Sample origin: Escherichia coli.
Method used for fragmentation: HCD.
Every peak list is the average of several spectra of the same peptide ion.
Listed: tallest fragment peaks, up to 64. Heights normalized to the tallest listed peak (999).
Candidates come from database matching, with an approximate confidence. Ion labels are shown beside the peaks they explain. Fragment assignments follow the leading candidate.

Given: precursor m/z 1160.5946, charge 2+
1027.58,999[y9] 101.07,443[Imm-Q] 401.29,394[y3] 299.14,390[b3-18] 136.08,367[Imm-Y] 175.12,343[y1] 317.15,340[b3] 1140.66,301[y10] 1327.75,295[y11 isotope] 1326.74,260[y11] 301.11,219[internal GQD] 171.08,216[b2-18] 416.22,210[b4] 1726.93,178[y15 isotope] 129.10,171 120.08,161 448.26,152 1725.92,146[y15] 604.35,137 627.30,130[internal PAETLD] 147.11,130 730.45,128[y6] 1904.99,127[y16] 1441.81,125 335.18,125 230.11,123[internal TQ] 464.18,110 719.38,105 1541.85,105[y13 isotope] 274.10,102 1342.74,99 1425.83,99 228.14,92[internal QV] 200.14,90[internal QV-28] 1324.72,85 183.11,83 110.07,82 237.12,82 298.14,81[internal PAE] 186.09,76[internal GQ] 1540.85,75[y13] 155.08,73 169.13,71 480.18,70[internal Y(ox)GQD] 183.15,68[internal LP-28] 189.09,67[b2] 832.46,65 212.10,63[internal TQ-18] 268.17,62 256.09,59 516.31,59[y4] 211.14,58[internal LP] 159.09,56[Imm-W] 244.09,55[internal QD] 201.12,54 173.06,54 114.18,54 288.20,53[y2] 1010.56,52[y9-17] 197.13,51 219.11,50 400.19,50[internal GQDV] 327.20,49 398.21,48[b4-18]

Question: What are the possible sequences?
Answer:
#1 STQVY(ox)GQDVWLPAETLDLIR (confidence 0.99)